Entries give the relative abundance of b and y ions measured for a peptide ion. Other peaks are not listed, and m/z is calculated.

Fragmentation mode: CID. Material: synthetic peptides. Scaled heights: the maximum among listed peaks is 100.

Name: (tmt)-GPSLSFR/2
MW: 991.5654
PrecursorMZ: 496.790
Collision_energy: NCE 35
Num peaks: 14
175.119 28 y1
287.192 26 b1
305.171 21 y5 2+
322.187 9 y2
353.698 2 y6 2+
384.244 2 b2
409.219 7 y3
471.276 25 b3
522.303 5 y4
584.361 64 b4
609.336 4 y5
671.393 100 b5
706.388 37 y6
818.461 49 b6

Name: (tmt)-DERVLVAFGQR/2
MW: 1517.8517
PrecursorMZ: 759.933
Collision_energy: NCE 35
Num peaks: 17
345.197 7 b1
474.240 2 b2
507.267 2 y4
523.317 11 y9 2+
578.305 9 y5
580.337 2 b8 2+
587.838 100 y10 2+
630.341 2 b3
672.877 5 b10 2+
677.373 2 y6
729.409 17 b4
790.457 3 y7
889.525 6 y8
941.562 1 b6
1045.626 2 y9
1174.669 5 y10
1344.747 3 b10

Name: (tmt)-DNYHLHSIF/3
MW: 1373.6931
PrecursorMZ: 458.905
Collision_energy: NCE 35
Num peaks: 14
166.086 30 y1
279.170 4 y2
345.197 7 b1
366.202 25 y3
380.185 5 b4 2+
436.727 5 b5 2+
503.261 4 y4
505.256 45 b6 2+
515.759 5 y8 2+
548.772 100 b7 2+
605.314 77 b8 2+
616.345 4 y5
622.303 5 b3
872.446 5 b5

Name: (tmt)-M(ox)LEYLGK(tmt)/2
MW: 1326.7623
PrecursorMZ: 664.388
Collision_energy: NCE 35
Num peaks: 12
376.276 26 y1
377.206 28 b1
433.297 80 y2
490.290 15 b2
546.381 54 y3
619.332 44 b3
709.445 100 y4
782.396 21 b4
838.487 46 y5
895.480 33 b5
951.571 71 y6
952.501 20 b6

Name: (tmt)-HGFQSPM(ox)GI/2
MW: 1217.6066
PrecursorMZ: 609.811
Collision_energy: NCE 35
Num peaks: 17
336.159 6 y3
350.192 2 b4 2+
367.229 11 b1
393.708 6 b5 2+
424.251 4 b2
433.212 95 y4
442.235 10 b6 2+
515.753 58 b7 2+
520.244 34 y5
544.263 90 b8 2+
571.319 18 b3
648.302 4 y6
699.378 61 b4
786.410 100 b5
795.371 2 y7
852.392 7 y8
883.462 2 b6

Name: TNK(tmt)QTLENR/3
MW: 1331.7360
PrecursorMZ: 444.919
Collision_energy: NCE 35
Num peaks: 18
175.119 6 y1
209.606 20 y3 2+
216.098 29 b2
287.182 60 b3 2+
289.162 20 y2
351.211 34 b4 2+
380.701 17 y6 2+
401.735 60 b5 2+
418.204 66 y3
458.277 17 b6 2+
522.798 9 b7 2+
531.289 97 y4
559.330 100 y7 2+
573.356 29 b3
579.819 3 b8 2+
616.351 3 y8 2+
632.336 69 y5
760.395 17 y6

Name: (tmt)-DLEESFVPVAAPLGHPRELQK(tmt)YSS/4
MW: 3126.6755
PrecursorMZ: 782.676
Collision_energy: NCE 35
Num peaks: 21
345.197 1 b1
458.281 1 b2
580.991 7 y13 3+
587.324 2 b3
604.670 2 y14 3+
628.349 5 y15 3+
668.875 2 y9 2+
716.366 3 b4
726.746 9 y18 3+
737.404 2 y10 2+
765.915 3 y11 2+
803.398 5 b5
804.779 2 y20 3+
822.457 1 y12 2+
870.983 55 y13 2+
906.502 16 y14 2+
942.020 19 y15 2+
950.467 17 b6
991.555 6 y16 2+
1040.081 100 y17 2+
1049.535 34 b7

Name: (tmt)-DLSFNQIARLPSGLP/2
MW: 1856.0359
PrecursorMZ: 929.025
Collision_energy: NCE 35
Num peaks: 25
345.197 7 b1
458.281 3 b2
470.261 1 y5
545.313 4 b3
637.856 11 b9 2+
692.382 3 b4
694.398 5 b10 2+
739.446 4 y7
742.925 2 b11 2+
786.441 6 b12 2+
806.425 11 b5
810.483 6 y8
814.952 42 b13 2+
871.494 100 b14 2+
934.483 6 b6
1047.567 6 b7
1051.626 3 y10
1118.604 4 b8
1165.669 5 y11
1274.705 3 b9
1312.737 3 y12
1387.790 5 b10
1399.769 5 y13
1512.853 6 y14
1628.896 1 b13

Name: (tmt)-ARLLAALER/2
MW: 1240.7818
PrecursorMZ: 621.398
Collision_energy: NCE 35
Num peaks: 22
175.119 5 y1
301.207 3 b1
304.162 1 y2
342.242 2 b4 2+
377.760 1 b5 2+
413.279 4 b6 2+
417.246 3 y3
457.308 11 b2
469.821 7 b7 2+
471.298 2 y8 2+
488.283 6 y4
534.342 31 b8 2+
559.320 7 y5
570.393 6 b3
672.404 6 y6
683.477 4 b4
754.514 5 b5
785.488 20 y7
825.551 8 b6
938.635 11 b7
941.589 2 y8
1067.677 100 b8

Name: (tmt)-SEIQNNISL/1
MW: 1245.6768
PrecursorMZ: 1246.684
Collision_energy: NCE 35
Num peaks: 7
446.261 14 y4
559.329 16 b3
687.387 23 b4
801.446 22 y7
915.473 84 b6
1028.557 100 b7
1115.589 41 b8

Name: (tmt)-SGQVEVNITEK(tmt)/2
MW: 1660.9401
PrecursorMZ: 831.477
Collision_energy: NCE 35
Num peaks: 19
317.202 9 b1
374.224 10 b2
376.276 46 y1
502.282 53 b3
505.318 22 y2
601.351 34 b4
606.366 57 y3
719.450 24 y4
730.393 100 b5
833.493 22 y5
932.561 49 y6
943.505 46 b7
1056.589 33 b8
1061.604 46 y7
1157.636 13 b9
1160.672 25 y8
1286.679 23 b10
1288.731 10 y9
1345.752 13 y10